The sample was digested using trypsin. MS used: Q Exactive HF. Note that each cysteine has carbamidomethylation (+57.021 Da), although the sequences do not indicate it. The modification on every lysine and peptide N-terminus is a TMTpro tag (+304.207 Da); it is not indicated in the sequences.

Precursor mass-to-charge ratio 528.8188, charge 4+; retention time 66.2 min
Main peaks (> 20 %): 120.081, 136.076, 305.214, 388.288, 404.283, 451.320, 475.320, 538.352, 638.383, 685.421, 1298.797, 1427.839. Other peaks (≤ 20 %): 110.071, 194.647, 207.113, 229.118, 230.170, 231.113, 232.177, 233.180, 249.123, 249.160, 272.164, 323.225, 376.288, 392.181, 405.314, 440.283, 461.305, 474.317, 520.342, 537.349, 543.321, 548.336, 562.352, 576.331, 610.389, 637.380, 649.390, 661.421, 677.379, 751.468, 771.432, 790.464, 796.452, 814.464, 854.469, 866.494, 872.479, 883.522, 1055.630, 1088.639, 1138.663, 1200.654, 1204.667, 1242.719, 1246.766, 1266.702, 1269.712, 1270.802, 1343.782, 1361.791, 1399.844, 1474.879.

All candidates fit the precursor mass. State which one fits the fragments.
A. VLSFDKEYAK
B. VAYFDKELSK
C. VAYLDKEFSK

Candidate C.

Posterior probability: 0.99
Annotated peaks: 120.081 (imm(F)); 136.076 (imm(Y)); 229.118 (int(LD)); 305.214 (cleaved tag); 376.288 (a1+); 392.181 (int(YLD)); 404.283 (b1+); 451.320 (y1+); 475.320 (b2+); 520.342 (y2-H2O+); 538.352 (y2+); 548.336 (int(DK)); 562.352 (int(KE)); 610.389 (a3+); 638.383 (b3+); 661.421 (int(LDK)); 677.379 (int(DKE)); 685.421 (y3+); 751.468 (b4+); 790.464 (int(LDKE)); 796.452 (y4-H2O+); 814.464 (y4+); 866.494 (b5+); 1246.766 (y5+); 1270.802 (a6+); 1298.797 (b6+); 1343.782 (y6-H2O+); 1361.791 (y6+); 1399.844 (a7+); 1427.839 (b7+); 1474.879 (y7+)